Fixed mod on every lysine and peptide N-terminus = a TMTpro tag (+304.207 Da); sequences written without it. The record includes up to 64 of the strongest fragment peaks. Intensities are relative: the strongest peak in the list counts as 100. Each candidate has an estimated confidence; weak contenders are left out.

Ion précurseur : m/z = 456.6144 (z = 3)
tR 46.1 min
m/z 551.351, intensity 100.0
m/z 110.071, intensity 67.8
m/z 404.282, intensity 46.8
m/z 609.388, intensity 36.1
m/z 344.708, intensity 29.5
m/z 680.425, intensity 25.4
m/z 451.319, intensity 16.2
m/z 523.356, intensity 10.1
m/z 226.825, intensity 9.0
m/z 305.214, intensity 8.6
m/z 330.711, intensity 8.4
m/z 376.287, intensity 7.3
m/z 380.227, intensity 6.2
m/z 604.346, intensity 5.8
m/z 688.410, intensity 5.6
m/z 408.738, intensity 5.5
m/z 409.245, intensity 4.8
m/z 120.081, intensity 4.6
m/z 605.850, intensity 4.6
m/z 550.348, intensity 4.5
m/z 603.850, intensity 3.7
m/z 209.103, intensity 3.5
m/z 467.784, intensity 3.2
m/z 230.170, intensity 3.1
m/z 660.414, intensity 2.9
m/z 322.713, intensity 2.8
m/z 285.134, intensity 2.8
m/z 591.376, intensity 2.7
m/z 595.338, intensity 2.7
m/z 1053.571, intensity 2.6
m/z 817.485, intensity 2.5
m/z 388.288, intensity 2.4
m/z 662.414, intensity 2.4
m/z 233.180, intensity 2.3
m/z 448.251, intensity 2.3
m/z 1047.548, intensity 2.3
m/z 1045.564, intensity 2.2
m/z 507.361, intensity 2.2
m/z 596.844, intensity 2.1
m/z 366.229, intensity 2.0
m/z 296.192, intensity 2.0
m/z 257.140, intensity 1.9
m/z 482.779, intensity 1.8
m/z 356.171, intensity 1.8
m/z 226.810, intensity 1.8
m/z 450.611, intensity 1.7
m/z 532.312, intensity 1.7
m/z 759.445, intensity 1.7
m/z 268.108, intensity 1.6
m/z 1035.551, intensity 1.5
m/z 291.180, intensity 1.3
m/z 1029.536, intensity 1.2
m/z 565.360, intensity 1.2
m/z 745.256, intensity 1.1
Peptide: VFHAGTK
Certainty: high
Modified residues: only the fixed ones | Calculated mass: 1366.8218 Da | Explained intensity: 83% | Bonds covered: 6 of 6 | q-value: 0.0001
Peak assignments: 110.071 imm. H | 120.081 imm. F | 209.103 int HA | 257.140 int FH-CO | 285.134 int FH | 296.192 y3-H2O²⁺ | 305.214 tag ion | 344.708 b3²⁺ | 356.171 int FHA | 376.287 a1 | 380.227 b4²⁺ | 404.282 b1 | 408.738 b5²⁺ | 409.245 y5²⁺ | 450.611 parent-H2O³⁺ | 451.319 y1 | 482.779 y6²⁺ | 523.356 a2 | 551.351 b2 | 591.376 y3-H2O | 609.388 y3 | 660.414 a3 | 662.414 y4-H2O | 680.425 y4 | 688.410 b3 | 759.445 b4 | 817.485 y5

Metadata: Digestion protease: trypsin. Instrument = Orbitrap Fusion Lumos.